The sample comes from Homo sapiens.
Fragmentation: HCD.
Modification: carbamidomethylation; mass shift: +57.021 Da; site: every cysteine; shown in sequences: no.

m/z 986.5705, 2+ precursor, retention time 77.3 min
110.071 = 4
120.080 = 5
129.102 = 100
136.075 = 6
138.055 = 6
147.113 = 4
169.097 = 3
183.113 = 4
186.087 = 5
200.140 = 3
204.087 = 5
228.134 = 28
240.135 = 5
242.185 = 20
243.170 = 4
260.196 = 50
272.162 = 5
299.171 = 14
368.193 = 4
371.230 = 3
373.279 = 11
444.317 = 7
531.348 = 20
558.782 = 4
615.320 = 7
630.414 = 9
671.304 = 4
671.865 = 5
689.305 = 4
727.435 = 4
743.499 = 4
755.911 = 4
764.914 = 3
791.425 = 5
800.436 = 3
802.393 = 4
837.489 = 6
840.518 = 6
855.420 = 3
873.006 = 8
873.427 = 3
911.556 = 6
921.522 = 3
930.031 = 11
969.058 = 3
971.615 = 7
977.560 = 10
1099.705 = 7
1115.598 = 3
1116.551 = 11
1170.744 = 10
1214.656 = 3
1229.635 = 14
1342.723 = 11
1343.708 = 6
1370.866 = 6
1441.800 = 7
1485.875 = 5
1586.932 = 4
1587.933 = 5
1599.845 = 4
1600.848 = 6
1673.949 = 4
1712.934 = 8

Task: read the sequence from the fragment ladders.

Given a precursor m/z of 986.5705 and a charge of 2+, the neutral mass equals 1971.126 Da.

y series | from C-terminus | start H2O + H+ (19.018):
y2 260.196: +241.178 = possibly K + L/I
y3 373.279: +113.083 = L/I
y4 444.317: +71.038 = A
y5 531.348: +87.031 = S
y6 630.414: +99.066 = V
y7 743.499: +113.085 = L/I
y9 971.615: +228.116 = possibly D + L/I, or E + V
y10 1099.705: +128.090 = K
y11 1170.744: +71.039 = A
y13 1370.866: +200.122 = possibly L/I + S, or T + V
y14 1485.875: +115.009 = D
y15 1586.932: +101.057 = T
y16 1673.949: +87.017 = S
How far from the last y ion to MH+? 298.18 = a gap that this step does not resolve

b ladder, read from the N-terminal end, beginning with a proton (1.007):
b2 228.134: +227.127 = possibly A + R, or L/I + N, or Q + V
b3 299.171: +71.037 = A
b(n) 689.305: +390.134 = a gap that this step does not resolve
b(n) 802.393: +113.088 = L/I
b(n) 873.427: +71.034 = A
b(n) 1116.551: +243.124 = possibly D + K, or R + S
b(n) 1229.635: +113.084 = L/I
b(n) 1342.723: +113.088 = L/I
b(n) 1441.800: +99.077 = V
b(n) 1712.934: +271.134 = possibly D + R
Last b ion to whole peptide (MH+, less water): 241.19 = possibly K + L/I

Given the precursor mass, the b ion at 689.305 and the y ion at 1370.866 break bonds that are 87.03 apart: S
Given the precursor mass, the b ion at 1116.551 and the y ion at 971.615 break bonds that are 115.02 apart: D

Reading, N- to C-terminus: {227.127}ASTDSLAKDLLVSAL{241.178} (unresolved stretches are given as masses). I and L are not distinguished.

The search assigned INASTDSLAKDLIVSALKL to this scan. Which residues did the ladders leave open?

227.127: IN, 227.127 by calculation
241.178: KL, 241.179 by calculation
Peptide mass: 1971.125 Da (calculated).

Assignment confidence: 99%
Fragment ions: [(260.196, "y2"), (373.279, "y3"), (444.317, "y4"), (531.348, "y5"), (630.414, "y6"), (743.499, "y7"), (971.615, "y9"), (1099.705, "y10"), (1170.744, "y11"), (1370.866, "y13"), (1485.875, "y14"), (1586.932, "y15"), (1673.949, "y16"), (837.489, "y16²⁺"), (873.006, "y17²⁺"), (930.031, "y18²⁺"), (228.134, "b2"), (299.171, "b3"), (689.305, "b7"), (802.393, "b8"), (873.427, "b9"), (1116.551, "b11"), (558.782, "b11²⁺"), (1229.635, "b12"), (615.320, "b12²⁺"), (1342.723, "b13"), (671.865, "b13²⁺"), (1441.800, "b14"), (764.914, "b15²⁺"), (1599.845, "b16"), (800.436, "b16²⁺"), (1712.934, "b17"), (242.185, "y2-H2O"), (243.170, "y2-NH3"), (921.522, "y18-NH3²⁺"), (368.193, "b4-H2O"), (671.304, "b7-H2O"), (855.420, "b9-H2O"), (755.911, "b15-H2O²⁺"), (791.425, "b16-H2O²⁺"), (200.140, "a2"), (977.560, "prec-H2O²⁺"), (186.087, "int. NA"), (272.162, "int. SLA"), (371.230, "int. IVSA"), (1587.933, "y15 13C"), (1600.848, "b16 13C")]